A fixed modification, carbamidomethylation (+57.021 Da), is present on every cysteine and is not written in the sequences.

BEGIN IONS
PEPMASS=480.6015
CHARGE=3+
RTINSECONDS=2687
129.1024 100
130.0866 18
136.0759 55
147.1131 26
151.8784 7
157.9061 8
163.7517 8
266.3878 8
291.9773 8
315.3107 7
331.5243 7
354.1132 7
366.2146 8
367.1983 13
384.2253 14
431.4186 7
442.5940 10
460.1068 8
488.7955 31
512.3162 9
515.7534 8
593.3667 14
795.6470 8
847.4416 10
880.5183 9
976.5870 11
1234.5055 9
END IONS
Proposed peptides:
- DGYKPGTKIIGYK, highly likely, 90%
Modified residues: none; Elemental formula: C67H106N16O19; Share of listed intensity explained: 66%; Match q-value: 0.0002; Protein: long-chain-fatty-acid--CoA ligase (LOC113493061, A0A7E5VEC6); Residues: 252-264; Species: Trichoplusia ni; Residues whose order the peaks leave open: D1-K4, P5-K8, G11-Y12
Labelled peaks: 129.10 (y(1)-H2O), 130.09 (y(1)-NH3), 136.08 (immonium Y), 147.11 (y(1)), 367.20 (y(3)), 384.23 (internal-KPGT), 488.80 (y(9)++), 593.37 (y(5)), 976.59 (y(9))

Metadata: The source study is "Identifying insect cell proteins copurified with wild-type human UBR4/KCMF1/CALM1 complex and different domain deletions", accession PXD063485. This sample is of Trichoplusia ni origin. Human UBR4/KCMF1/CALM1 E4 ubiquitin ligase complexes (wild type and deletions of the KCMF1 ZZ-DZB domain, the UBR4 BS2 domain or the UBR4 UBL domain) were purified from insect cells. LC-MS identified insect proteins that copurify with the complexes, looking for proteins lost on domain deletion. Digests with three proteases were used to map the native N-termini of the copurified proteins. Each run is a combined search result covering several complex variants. Sample conditions: strain: High Five cells; material: purified recombinant human UBR4/KCMF1/CALM1 complex with copurified insect proteins; extract: HisTrap affinity and size-exclusion purification. Protease for the digest: Asp-N. Instrument used: Orbitrap Exploris 480. Fragmentation used: HCD.